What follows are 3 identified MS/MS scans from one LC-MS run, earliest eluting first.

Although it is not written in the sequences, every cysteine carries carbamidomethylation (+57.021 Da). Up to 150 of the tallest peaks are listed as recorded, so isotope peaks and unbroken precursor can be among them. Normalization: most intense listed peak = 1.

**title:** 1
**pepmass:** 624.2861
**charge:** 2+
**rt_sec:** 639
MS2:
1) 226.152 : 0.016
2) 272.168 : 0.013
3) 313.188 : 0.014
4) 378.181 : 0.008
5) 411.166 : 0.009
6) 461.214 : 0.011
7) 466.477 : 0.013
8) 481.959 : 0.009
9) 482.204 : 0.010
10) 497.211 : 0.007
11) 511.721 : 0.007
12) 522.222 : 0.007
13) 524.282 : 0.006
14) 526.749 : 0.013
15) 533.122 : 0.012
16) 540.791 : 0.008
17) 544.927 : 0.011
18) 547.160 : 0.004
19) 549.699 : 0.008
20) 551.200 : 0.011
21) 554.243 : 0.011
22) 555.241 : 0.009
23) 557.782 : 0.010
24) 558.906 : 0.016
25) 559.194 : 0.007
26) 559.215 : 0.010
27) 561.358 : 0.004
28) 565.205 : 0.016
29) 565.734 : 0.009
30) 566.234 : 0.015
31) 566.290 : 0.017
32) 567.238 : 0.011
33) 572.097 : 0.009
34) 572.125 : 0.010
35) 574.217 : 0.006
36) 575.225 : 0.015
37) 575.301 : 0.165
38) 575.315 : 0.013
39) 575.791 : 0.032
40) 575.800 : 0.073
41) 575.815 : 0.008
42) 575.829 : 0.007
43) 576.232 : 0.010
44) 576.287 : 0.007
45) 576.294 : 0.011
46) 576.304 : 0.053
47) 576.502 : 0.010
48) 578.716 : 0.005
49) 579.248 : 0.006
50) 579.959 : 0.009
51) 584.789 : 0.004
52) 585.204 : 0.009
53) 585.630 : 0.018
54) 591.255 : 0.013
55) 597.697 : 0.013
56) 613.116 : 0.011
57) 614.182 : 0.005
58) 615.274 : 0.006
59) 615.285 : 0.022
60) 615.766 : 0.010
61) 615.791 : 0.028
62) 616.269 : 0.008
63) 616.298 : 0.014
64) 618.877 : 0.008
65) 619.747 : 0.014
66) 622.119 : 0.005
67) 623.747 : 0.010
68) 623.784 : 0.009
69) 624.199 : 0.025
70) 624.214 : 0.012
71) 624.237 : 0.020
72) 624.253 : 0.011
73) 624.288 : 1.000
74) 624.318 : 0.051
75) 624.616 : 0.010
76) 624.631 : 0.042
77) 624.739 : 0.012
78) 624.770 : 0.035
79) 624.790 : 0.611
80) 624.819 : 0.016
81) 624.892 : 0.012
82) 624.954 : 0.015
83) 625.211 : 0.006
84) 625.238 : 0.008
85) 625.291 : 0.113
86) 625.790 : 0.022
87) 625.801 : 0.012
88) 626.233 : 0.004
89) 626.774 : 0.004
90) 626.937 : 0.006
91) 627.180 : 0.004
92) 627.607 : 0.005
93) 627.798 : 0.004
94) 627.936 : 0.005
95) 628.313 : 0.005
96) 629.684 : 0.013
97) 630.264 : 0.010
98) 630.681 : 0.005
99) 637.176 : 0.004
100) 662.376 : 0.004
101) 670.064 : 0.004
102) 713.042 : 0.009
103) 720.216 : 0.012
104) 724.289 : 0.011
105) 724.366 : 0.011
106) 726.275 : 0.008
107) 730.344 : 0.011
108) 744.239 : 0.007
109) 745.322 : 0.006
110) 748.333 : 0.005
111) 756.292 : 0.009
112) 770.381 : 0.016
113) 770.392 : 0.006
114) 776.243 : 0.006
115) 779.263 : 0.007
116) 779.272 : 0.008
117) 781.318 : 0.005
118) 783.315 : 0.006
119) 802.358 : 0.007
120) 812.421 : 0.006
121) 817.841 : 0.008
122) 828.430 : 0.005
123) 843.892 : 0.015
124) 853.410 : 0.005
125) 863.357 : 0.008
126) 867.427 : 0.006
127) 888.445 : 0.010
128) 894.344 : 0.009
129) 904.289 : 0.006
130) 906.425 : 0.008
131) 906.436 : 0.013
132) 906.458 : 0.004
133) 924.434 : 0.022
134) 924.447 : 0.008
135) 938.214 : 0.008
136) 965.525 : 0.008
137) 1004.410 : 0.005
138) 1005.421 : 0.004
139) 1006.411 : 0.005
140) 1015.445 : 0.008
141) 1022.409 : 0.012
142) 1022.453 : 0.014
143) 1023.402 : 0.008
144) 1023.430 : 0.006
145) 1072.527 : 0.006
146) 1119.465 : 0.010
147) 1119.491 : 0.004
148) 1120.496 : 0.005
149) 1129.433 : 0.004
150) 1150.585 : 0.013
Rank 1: KPGPSGPSES[Phospho]PK (very likely); KPGPSGPS[Phospho]ESPK (long shot)
Same sequence; the site is what is uncertain.
Backbone bonds with an ion: 6 of 11 | From protein: Chromosome alignment-maintaining phosphoprotein 1 (CHAMP1, Q96JM3) | Location: 498-509
What each peak is for the first candidate: b2 226.152 | y3-H3PO4 313.188 | y3 411.166 | y10 2+ 511.721 | b6 524.282 | int PSGPSE 555.241 | parent-H3PO4 2+ 575.301 | parent-H3PO4 2+ M+1 575.800 | parent-H2O 2+ 615.285 | parent-NH3 2+ 615.766 | parent-H2O 2+ M+1 615.791 | parent-NH3 2+ M+1 616.269 | parent-H2O 2+ M+2 616.298 | parent 2+ 624.288 | y6 724.289 | y8-H3PO4 770.381 | y7 781.318 | y9-H3PO4 867.427 | b10-H3PO4 906.436 | y10-H3PO4 924.447 | b10 1004.410 | b10 M+1 1005.421 | y10 1022.409 | y11 1119.465

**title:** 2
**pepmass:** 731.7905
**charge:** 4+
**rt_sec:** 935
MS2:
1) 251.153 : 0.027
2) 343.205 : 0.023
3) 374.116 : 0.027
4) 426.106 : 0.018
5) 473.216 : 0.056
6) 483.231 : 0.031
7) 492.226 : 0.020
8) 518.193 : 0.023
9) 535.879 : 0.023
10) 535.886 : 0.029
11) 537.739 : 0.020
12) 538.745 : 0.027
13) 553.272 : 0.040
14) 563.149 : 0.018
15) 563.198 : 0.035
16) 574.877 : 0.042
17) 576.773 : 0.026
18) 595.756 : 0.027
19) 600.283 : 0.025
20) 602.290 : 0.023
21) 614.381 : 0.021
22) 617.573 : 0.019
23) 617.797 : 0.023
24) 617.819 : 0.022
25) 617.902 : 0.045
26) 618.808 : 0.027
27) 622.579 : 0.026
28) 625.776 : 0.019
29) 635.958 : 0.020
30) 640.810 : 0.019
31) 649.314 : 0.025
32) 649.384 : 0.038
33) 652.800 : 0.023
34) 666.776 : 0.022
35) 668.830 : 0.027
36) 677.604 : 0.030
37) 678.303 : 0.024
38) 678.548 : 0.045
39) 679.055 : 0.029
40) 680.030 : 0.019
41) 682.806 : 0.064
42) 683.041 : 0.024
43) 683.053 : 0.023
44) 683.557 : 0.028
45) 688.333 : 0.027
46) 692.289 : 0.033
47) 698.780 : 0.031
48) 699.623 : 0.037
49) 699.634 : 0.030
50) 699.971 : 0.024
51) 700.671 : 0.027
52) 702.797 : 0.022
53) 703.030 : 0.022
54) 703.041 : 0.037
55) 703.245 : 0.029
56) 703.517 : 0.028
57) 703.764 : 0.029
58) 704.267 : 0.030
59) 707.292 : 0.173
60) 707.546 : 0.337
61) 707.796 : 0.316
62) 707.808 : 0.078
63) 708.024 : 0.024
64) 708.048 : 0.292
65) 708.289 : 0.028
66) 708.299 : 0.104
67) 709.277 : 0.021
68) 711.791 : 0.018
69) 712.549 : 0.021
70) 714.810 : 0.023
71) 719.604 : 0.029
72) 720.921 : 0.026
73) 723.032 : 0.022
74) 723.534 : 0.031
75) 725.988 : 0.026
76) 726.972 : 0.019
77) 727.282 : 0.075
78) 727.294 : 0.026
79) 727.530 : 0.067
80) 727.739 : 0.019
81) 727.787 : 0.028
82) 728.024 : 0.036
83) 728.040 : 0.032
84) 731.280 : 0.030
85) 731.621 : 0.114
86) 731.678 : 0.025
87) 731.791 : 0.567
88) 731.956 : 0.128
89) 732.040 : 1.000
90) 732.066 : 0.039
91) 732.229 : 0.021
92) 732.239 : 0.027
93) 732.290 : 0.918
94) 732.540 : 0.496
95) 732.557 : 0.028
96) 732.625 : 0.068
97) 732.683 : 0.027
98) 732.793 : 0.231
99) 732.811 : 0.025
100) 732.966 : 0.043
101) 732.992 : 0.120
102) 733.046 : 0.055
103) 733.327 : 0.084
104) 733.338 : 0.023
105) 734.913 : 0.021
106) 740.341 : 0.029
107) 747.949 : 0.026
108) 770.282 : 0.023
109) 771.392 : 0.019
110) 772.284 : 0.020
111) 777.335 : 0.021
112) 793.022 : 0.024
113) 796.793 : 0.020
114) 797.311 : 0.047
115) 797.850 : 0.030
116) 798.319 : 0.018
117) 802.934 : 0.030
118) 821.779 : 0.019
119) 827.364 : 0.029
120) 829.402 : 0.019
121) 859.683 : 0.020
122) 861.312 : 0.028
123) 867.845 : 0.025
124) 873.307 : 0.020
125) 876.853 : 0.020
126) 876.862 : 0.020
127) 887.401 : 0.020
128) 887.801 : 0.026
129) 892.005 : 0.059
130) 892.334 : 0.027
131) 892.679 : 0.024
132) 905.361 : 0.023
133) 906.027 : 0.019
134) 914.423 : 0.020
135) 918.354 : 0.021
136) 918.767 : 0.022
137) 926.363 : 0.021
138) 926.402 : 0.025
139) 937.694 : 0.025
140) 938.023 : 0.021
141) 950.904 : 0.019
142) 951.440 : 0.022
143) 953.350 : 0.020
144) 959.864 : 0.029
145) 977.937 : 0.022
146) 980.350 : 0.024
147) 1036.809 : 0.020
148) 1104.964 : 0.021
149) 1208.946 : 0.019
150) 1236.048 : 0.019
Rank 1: LHRIET[Phospho]DEEES[Phospho]CDNAHGDANQPAR (very likely)
Backbone bonds with an ion: 10 of 23 | From protein: Remodeling and spacing factor 1 (RSF1, Q96T23) | Location: 1300-1323
What each peak is: b2 251.153 | y3 343.205 | b7 2+ 473.216 | y9 2+ 483.231 | b8 2+ 537.739 | b9-H3PO4 2+ 553.272 | y16 3+ 617.573 | b10-H3PO4 2+ 617.797 | b5 649.384 | b10 2+ 666.776 | y23 4+ 703.517 | y23 4+ M+1 703.764 | parent-H3PO4 4+ 707.292 | parent-H3PO4 4+ M+1 707.546 | parent-H3PO4 4+ M+2 707.796 | parent-H3PO4 4+ M+3 708.048 | parent-H2O 4+ 727.282 | parent-NH3 4+ 727.530 | parent-NH3 4+ M+1 727.787 | parent-NH3 4+ M+2 728.040 | parent 4+ 731.791 | parent 4+ M+1 732.040 | y14 2+ 796.793 | b12-NH3 2+ 821.779 | y15 2+ 861.312 | y16-H3PO4 2+ 876.853 | b13 2+ 887.801 | y22 3+ 892.005 | y22 3+ M+1 892.334 | y23 3+ 937.694 | y23 3+ M+1 938.023 | b15 2+ 980.350

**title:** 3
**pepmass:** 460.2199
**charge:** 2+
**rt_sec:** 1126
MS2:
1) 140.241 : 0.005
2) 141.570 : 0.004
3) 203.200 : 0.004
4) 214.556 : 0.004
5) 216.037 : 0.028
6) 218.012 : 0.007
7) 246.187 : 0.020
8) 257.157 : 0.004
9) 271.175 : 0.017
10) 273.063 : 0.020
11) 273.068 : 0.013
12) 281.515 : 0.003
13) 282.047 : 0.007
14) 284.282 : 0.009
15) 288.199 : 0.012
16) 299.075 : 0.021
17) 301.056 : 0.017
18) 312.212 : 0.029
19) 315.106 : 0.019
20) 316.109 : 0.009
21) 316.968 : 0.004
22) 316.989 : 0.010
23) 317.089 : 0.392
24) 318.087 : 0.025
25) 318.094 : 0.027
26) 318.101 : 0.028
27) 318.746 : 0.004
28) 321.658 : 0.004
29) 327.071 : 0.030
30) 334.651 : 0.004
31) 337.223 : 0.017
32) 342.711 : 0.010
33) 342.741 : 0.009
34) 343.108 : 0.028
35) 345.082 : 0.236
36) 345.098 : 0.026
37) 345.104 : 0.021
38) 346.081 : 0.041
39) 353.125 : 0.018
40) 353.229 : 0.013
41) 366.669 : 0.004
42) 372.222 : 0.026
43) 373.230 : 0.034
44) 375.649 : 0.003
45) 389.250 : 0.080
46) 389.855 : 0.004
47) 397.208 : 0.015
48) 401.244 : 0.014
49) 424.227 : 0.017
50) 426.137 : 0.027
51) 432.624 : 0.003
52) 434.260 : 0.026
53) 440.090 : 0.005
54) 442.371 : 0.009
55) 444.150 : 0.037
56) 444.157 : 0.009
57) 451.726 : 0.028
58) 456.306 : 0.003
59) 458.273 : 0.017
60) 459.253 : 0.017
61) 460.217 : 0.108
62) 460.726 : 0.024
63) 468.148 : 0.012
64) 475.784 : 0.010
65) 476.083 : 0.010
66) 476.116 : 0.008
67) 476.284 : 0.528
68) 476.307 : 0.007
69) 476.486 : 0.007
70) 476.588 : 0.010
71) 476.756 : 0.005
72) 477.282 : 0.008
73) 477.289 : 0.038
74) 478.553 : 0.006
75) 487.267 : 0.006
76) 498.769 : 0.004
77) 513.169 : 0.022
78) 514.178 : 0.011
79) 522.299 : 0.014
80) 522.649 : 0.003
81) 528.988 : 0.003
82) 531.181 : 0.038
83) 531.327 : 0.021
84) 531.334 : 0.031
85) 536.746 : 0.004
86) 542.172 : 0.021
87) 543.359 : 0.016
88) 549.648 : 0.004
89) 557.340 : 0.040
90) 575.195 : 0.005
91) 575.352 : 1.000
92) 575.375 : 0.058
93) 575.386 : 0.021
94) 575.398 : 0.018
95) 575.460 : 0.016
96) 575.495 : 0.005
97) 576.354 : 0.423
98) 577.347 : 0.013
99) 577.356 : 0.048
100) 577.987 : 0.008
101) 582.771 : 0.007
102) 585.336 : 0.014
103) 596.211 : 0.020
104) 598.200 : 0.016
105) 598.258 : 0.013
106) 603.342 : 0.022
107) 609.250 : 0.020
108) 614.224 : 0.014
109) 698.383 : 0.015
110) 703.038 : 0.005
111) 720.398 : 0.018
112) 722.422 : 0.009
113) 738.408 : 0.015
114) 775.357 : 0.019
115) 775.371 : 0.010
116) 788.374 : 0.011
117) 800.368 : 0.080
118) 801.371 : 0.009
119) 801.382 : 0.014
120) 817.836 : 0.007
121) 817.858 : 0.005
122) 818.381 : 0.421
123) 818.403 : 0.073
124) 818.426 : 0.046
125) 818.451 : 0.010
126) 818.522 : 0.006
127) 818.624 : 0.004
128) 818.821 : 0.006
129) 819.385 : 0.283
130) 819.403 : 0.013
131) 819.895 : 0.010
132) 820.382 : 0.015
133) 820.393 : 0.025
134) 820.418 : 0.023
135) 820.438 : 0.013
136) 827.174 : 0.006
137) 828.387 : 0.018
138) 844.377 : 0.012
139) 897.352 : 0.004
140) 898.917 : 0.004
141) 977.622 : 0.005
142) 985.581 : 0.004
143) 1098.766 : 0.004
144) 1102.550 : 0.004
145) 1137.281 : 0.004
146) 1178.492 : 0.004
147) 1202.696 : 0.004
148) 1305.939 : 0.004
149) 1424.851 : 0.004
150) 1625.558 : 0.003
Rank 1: TY[Phospho]VSTIR (near certain)
Backbone bonds with an ion: 5 of 6 | From protein: E3 ubiquitin-protein ligase RLIM (RLIM, Q9NVW2) | Location: 377-383
What each peak is: y2-NH3 271.175 | y2 288.199 | a2 317.089 | a2 M+1 318.094 | b2-H2O 327.071 | b2 345.082 | y3-NH3 372.222 | y3 389.250 | b3-H2O 426.137 | b3 444.150 | y4-H2O 458.273 | parent 2+ 460.217 | y4 476.284 | b4-H2O 513.169 | b4 531.181 | y5-H2O 557.340 | y5 575.352 | b5-H2O 614.224 | y6-H2O 800.368 | y6-H2O M+1 801.371 | y6 818.381

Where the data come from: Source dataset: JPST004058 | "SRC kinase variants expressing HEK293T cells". The origin of the sample is Homo sapiens. The digesting enzyme was trypsin.